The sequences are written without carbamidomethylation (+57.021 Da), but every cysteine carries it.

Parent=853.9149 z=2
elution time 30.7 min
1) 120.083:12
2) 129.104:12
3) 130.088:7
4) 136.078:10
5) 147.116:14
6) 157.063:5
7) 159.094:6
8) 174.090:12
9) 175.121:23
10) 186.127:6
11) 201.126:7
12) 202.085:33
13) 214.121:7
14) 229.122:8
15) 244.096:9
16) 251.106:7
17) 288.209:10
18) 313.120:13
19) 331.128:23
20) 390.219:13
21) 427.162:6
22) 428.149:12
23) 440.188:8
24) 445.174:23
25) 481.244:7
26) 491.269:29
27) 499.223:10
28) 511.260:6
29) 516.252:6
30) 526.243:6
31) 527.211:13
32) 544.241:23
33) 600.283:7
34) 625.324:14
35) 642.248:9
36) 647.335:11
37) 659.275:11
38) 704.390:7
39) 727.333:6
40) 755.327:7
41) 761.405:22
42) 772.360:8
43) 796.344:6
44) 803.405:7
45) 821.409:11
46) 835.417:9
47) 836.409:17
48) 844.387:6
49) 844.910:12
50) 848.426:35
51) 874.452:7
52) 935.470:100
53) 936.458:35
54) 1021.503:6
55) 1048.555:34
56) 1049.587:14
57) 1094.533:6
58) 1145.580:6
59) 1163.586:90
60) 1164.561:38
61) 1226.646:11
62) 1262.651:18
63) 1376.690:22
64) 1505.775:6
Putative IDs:
1. NSENVDISSGGGVTGWK (0.99)
Mods: none
Calculated monoisotopic mass: 1705.7907 Da
Mass error: +14.3 ppm
Share of listed intensity explained: 67%
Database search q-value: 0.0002
Protein match: Ras-related protein Rab-10 (RAB10, P61026)
Organism: Homo sapiens
Measured neutral mass: 1705.815 Da
Specificity: one end was not made by the enzyme
Stretches of unproven order: N1-S2, G11-V13, G15-W16
Peaks accounted for: {"935.470": "y10", "1163.586": "y12", "848.426": "y9", "1048.555": "y11", "202.085": "b2", "491.269": "y4", "544.241": "b5", "331.128": "b3", "445.174": "b4", "1376.690": "y14", "761.405": "y8", "1262.651": "y13", "147.116": "y1", "527.211": "b5-NH3", "313.120": "b3-H2O", "390.219": "y3", "129.104": "y1-H2O", "174.090": "a2", "428.149": "b4-NH3", "844.910": "parent-H2O^2", "659.275": "b6", "642.248": "b6-NH3", "244.096": "int. EN", "229.122": "int. DI", "772.360": "b7", "130.088": "y1-NH3", "755.327": "b7-NH3", "704.390": "y7", "201.126": "int. IS", "214.121": "int. NV", "516.252": "a5", "159.094": "imm W", "186.127": "int. NV-CO", "1145.580": "y12-H2O", "427.162": "b4-H2O"}

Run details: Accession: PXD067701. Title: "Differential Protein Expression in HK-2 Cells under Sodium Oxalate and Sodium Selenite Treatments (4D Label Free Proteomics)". Species: Homo sapiens. Human proximal tubular HK-2 cells were exposed to sodium oxalate (with sodium selenite also studied) to investigate oxalate-induced injury and ferroptosis by label-free proteomics. These runs hold untreated HK-2 cells and sodium oxalate-treated cells, three replicates each. Experimental condition: strain: HK-2; material: cells; treatment: sodium oxalate. Enzymatic digestion was performed using trypsin. Instrument used: Q Exactive. Fragmentation used: HCD.